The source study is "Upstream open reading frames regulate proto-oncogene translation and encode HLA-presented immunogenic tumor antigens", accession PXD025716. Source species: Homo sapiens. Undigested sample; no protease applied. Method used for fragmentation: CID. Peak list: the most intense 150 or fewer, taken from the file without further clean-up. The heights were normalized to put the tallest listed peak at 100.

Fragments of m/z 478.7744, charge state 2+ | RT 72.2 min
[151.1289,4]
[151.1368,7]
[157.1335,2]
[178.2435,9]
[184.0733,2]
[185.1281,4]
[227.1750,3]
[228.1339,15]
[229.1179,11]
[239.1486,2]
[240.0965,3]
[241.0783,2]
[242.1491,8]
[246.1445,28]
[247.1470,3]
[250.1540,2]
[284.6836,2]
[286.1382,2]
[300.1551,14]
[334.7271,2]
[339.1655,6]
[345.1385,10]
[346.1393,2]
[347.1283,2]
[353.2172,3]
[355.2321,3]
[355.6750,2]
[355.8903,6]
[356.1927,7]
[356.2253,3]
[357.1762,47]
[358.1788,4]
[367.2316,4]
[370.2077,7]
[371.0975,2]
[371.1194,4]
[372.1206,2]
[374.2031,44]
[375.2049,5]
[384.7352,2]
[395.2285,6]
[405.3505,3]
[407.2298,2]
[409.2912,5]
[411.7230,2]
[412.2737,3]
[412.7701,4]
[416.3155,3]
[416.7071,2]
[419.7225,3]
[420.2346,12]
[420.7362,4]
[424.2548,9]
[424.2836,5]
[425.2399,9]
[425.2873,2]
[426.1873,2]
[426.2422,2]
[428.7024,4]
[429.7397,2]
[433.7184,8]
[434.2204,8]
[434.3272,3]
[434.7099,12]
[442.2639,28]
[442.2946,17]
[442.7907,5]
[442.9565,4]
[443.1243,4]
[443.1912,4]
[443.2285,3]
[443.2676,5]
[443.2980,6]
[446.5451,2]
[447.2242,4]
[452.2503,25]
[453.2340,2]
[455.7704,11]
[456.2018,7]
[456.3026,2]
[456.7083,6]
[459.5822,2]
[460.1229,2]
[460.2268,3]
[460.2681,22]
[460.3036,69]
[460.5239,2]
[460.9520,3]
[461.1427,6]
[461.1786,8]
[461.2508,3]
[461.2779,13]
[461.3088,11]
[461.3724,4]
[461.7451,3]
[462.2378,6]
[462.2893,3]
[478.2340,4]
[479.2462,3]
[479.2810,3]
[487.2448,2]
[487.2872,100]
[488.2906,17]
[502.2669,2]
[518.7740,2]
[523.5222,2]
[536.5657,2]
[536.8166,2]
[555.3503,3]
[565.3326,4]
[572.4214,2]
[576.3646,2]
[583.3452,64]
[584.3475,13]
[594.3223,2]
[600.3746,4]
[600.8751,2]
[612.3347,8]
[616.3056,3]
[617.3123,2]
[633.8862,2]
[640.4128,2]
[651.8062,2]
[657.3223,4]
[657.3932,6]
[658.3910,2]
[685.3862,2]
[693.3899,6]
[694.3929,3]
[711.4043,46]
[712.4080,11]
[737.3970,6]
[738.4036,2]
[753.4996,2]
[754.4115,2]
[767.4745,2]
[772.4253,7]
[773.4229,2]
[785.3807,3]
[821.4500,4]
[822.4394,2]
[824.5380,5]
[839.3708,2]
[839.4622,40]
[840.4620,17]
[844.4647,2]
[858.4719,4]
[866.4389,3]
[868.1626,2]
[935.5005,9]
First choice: ALDGLLQQV, very strong, 99%
Matched intensity: 51%
Backbone bonds with an ion: 7 of 8
Protein: RNA polymerase II elongation factor ELL (ELL, P55199)
Residues: 241-249
Species: Homo sapiens
Observed mass: 955.534 Da
Assigned peaks:
y2: 246.1445
y3: 374.2031
y4: 487.2872
y5: 600.3746
y6: 657.3932
y7: 772.4253
b2: 185.1281
b3: 300.1551
b4: 357.1762
b6: 583.3452
b7: 711.4043
b8: 839.4622
y2-18: 228.1339
y2-17: 229.1179
y3-18: 356.1927
y7-18: 754.4115
b4-18: 339.1655
b5-18: 452.2503
b6-18: 565.3326
b7-18: 693.3899
b8-18: 821.4500
b8-17: 822.4394
a2: 157.1335
a6: 555.3503
int(LL): 227.1750
int(LQ): 242.1491
int(LDG): 286.1382
int(LLQ): 355.2321
int(LQQ): 370.2077
y2 13C: 247.1470
b4 13C: 358.1788
y3 13C: 375.2049
y4 13C: 488.2906
b6 13C: 584.3475
y6 13C: 658.3910
b7-18 13C: 694.3929
b7 13C: 712.4080
y7 13C: 773.4229
b8 13C: 840.4620